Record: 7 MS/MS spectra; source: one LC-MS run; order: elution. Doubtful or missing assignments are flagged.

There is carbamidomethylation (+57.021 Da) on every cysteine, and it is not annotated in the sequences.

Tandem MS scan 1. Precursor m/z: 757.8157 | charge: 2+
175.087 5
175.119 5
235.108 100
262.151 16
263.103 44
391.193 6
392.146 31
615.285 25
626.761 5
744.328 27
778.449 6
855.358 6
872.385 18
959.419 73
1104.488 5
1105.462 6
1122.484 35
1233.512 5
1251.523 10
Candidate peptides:
* DFEYSQESHESR at M+1 - near certain
Mods: none
Chemical formula: C63H88N18O26
Residues whose order the peaks leave open: D1-F2, S8-H9
Peak labels:
175.087 5 unknown
175.119 5 y(1)+
235.108 100 a(2)+
262.151 16 y(2)+
263.103 44 b(2)+
391.193 6 y(3)+
392.146 31 b(3)+
615.285 25 y(5)+
626.761 5 unknown
744.328 27 y(6)+
778.449 6 unknown
855.358 6 y(7)-NH3+
872.385 18 y(7)+
959.419 73 y(8)+
1104.488 5 unknown
1105.462 6 y(9)-NH3+
1122.484 35 y(9)+
1233.512 5 y(10)-H2O+
1251.523 10 y(10)+

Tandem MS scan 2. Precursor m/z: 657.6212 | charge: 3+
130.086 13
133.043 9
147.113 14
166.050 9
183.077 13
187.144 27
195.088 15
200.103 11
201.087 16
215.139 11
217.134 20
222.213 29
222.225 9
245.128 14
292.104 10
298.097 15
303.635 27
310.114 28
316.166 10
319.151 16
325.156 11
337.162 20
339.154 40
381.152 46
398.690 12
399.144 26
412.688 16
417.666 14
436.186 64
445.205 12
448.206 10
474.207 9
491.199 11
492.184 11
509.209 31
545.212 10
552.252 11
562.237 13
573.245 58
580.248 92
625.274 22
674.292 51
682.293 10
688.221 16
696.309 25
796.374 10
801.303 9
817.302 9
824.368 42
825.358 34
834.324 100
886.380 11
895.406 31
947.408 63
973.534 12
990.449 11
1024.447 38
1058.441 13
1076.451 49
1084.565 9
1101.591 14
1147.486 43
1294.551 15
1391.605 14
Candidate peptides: no confident match

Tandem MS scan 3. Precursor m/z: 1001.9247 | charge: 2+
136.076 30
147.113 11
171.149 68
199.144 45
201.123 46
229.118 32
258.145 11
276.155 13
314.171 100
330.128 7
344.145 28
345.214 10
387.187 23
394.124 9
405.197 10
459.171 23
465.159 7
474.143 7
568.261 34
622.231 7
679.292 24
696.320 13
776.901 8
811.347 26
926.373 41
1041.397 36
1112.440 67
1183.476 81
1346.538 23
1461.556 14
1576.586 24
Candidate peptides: no confident match

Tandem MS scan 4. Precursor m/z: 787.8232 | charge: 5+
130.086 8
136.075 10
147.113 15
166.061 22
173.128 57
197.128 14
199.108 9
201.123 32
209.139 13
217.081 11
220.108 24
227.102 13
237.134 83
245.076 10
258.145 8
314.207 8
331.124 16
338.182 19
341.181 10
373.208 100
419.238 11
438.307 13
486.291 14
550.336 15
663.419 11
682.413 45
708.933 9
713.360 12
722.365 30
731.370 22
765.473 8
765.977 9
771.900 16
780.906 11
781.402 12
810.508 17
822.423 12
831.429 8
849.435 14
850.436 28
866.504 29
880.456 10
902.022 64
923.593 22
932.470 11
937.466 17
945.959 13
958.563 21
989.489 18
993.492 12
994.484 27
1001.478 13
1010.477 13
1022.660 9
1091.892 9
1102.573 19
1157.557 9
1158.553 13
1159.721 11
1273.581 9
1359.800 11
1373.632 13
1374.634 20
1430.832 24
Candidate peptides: no reliable match

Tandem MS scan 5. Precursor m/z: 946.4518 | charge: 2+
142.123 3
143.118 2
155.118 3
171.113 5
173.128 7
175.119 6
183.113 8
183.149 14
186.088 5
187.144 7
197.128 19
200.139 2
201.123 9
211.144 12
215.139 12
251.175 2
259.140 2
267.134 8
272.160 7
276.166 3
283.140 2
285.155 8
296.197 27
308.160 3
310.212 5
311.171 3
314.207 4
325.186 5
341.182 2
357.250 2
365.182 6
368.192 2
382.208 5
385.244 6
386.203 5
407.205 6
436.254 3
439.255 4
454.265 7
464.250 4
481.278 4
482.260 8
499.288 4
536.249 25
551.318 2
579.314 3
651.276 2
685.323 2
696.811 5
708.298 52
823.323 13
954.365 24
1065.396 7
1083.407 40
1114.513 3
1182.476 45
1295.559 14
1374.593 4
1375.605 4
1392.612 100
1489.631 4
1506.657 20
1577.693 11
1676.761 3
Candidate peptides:
* ITVANPIVEMDGDEMTR at M+1 - near certain
Mods: none
Chemical formula: C78H131N21O29S2
Residues whose order the peaks leave open: I1-T2
Peak labels:
142.123 3 unknown
143.118 2 int(VA-CO)
155.118 3 unknown
171.113 5 int(VA)
173.128 7 int(TV-CO)
175.119 6 y(1)+
183.113 8 int(TV-H2O)
183.149 14 int(PI-CO)
186.088 5 int(AN)
187.144 7 a(2)+
197.128 19 b(2)-H2O+
200.139 2 unknown
201.123 9 int(TV)
211.144 12 int(PI)
215.139 12 b(2)+
251.175 2 unknown
259.140 2 y(2)-NH3+
267.134 8 unknown
272.160 7 int(TVA)
276.166 3 y(2)+
283.140 2 int(ANP)
285.155 8 int(VAN)
296.197 27 b(3)-H2O+
308.160 3 unknown
310.212 5 int(PIV)
311.171 3 unknown
314.207 4 b(3)+
325.186 5 int(NPI)
341.182 2 unknown
357.250 2 a(4)+
365.182 6 unknown
368.192 2 unknown
382.208 5 int(VANP)
385.244 6 b(4)+
386.203 5 int(TVAN)
407.205 6 y(3)+
436.254 3 unknown
439.255 4 int(PIVE)
454.265 7 unknown
464.250 4 unknown
481.278 4 b(5)-H2O+
482.260 8 b(5)-NH3+
499.288 4 b(5)+
536.249 25 y(4)+
551.318 2 unknown
579.314 3 b(6)-NH3+
651.276 2 y(5)+
685.323 2 int(PIVEMD)
696.811 5 y(12)++
708.298 52 y(6)+
823.323 13 y(7)+
954.365 24 y(8)+
1065.396 7 y(9)-H2O+
1083.407 40 y(9)+
1114.513 3 unknown
1182.476 45 y(10)+
1295.559 14 y(11)+
1374.593 4 y(12)-H2O+
1375.605 4 y(12)-H2O+ 13C
1392.612 100 y(12)+
1489.631 4 y(13)-NH3+
1506.657 20 y(13)+
1577.693 11 y(14)+
1676.761 3 y(15)+

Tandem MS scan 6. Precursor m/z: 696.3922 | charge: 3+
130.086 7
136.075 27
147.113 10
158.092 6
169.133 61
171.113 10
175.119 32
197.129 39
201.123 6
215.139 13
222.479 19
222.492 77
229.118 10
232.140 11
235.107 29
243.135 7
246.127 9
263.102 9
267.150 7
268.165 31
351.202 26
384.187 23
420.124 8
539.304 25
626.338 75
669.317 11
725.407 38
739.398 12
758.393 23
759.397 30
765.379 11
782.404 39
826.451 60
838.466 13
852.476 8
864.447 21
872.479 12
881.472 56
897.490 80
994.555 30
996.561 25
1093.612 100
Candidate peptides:
* (+43.01)-VPDKADLVIPVATVSGVHAR - long shot
Peak labels:
130.086 7 unknown
136.075 27 unknown
147.113 10 unknown
158.092 6 y(1)-NH3+
169.133 61 int(PV-CO)
171.113 10 int(VA)
175.119 32 y(1)+
197.129 39 int(PV)
201.123 6 int(TV)
215.139 13 unknown
222.479 19 unknown
222.492 77 unknown
229.118 10 int(DL)
232.140 11 unknown
235.107 29 unknown
243.135 7 unknown
246.127 9 unknown
263.102 9 unknown
267.150 7 unknown
268.165 31 int(PVA)
351.202 26 unknown
384.187 23 unknown
420.124 8 unknown
539.304 25 y(5)+
626.338 75 y(6)+
669.317 11 b(6)+
725.407 38 y(7)+
739.398 12 unknown
758.393 23 unknown
759.397 30 unknown
765.379 11 b(7)-NH3+
782.404 39 b(7)+
826.451 60 y(8)+
838.466 13 unknown
852.476 8 unknown
864.447 21 b(8)-NH3+
872.479 12 unknown
881.472 56 b(8)+
897.490 80 y(9)+
994.555 30 b(9)+
996.561 25 y(10)+
1093.612 100 y(11)+

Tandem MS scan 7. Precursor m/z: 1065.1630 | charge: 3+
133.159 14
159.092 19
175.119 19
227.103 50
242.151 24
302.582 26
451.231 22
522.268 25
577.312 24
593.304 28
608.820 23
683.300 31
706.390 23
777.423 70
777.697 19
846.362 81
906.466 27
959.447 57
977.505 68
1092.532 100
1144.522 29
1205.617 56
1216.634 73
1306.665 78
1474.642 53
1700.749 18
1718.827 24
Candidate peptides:
* HSTEEVYLGQSENPEWTLDAEALAAFER at M+1 - near certain
Mods: none
Chemical formula: C140H206N36O50
Residues whose order the peaks leave open: H1-V6, G9-Q10, S11-N13, P14-E15, F26-E27
Peak labels:
133.159 14 unknown
159.092 19 imm W
175.119 19 y(1)+
227.103 50 int(PE)
242.151 24 unknown
302.582 26 unknown
451.231 22 y(3)+
522.268 25 y(4)+
577.312 24 unknown
593.304 28 y(5)+
608.820 23 unknown
683.300 31 b(6)+
706.390 23 y(6)+
777.423 70 y(7)+
777.697 19 unknown
846.362 81 b(7)+
906.466 27 y(8)+
959.447 57 b(8)+
977.505 68 y(9)+
1092.532 100 y(10)+
1144.522 29 b(10)+
1205.617 56 y(11)+
1216.634 73 unknown
1306.665 78 y(12)+
1474.642 53 b(13)+
1700.749 18 b(15)+
1718.827 24 y(15)+

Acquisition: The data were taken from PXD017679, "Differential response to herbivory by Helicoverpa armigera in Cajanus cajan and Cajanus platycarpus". Material from Cajanus cajan was analysed. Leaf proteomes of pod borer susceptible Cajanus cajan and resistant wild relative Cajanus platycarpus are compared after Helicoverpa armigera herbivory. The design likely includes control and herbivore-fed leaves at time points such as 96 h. The proteins underwent trypsin digestion. Instrument | Q Exactive HF.